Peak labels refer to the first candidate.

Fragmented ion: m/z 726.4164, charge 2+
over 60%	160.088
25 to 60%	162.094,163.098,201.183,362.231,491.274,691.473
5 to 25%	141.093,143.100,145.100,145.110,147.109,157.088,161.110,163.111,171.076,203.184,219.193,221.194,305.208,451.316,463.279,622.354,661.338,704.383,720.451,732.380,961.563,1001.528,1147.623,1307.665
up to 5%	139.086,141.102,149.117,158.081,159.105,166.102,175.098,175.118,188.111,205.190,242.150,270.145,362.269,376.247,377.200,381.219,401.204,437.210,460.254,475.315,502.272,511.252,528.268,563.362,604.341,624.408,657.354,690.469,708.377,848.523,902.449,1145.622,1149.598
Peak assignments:
internal VGP(+15.99): 270.145
intact tag: 305.208
b1: 362.231
y1: 451.316
a2: 463.279
b2: 491.274
internal P(+15.99)GAVGP(+15.99): 511.252
b4: 661.338
a5: 704.383
y4: 720.451
b5: 732.380
y6: 848.523
y7: 961.563
b8: 1001.528
Peptide candidates: {"(+304.21)-GEP(+15.99)GAVGP(+15.99)K(+304.21)": "weak, 60%"}

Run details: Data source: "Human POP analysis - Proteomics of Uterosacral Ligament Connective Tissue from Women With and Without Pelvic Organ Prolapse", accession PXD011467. The specimen is from Homo sapiens. The protein sample was treated with trypsin for digestion. Spectra from Q Exactive.